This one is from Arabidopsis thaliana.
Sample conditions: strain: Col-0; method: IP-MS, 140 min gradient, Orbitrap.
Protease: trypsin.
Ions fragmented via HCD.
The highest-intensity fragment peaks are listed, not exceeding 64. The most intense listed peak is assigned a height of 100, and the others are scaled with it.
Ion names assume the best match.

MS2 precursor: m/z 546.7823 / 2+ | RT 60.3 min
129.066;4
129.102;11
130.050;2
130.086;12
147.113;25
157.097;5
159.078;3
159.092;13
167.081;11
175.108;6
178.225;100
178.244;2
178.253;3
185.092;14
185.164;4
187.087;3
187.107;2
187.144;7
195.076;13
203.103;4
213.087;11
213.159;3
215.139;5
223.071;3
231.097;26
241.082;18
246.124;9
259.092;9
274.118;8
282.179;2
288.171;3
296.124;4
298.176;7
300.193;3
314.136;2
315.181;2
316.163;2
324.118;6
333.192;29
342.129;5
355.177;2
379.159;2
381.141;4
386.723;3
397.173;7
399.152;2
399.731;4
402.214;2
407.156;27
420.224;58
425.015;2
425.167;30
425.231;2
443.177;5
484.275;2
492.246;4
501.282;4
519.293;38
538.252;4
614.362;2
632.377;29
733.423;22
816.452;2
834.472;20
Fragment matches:
m/z 129.102: y1-18
m/z 130.086: y1-17
m/z 147.113: y1
m/z 159.092: immonium W
m/z 175.108: TT-28 internal
m/z 185.092: TT-18 internal
m/z 185.164: LV-28 internal
m/z 187.107: VS internal
m/z 187.144: TL-28 internal
m/z 203.103: TT internal
m/z 213.159: LV internal
m/z 215.139: TL internal
m/z 231.097: a2
m/z 241.082: b2-18
m/z 246.124: SW-28 internal
m/z 259.092: b2
m/z 274.118: SW internal
m/z 282.179: LVS-18 internal
m/z 300.193: LVS internal
m/z 315.181: y2-18
m/z 316.163: y2-17
m/z 333.192: y2
m/z 342.129: b3-18
m/z 402.214: y3-18
m/z 420.224: y3
m/z 443.177: b4-18
m/z 501.282: y4-18
m/z 519.293: y4
m/z 614.362: y5-18
m/z 632.377: y5
m/z 733.423: y6
m/z 834.472: y7
ID: EETTLVSWK
Est. probability: 0.99
Other possibilities: none
Modified residues: none
Formula: C49H77N11O17
Calculated monoisotopic mass: 1091.5499 Da
Explained intensity: 59%
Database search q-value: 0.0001
Residues whose order the peaks leave open: none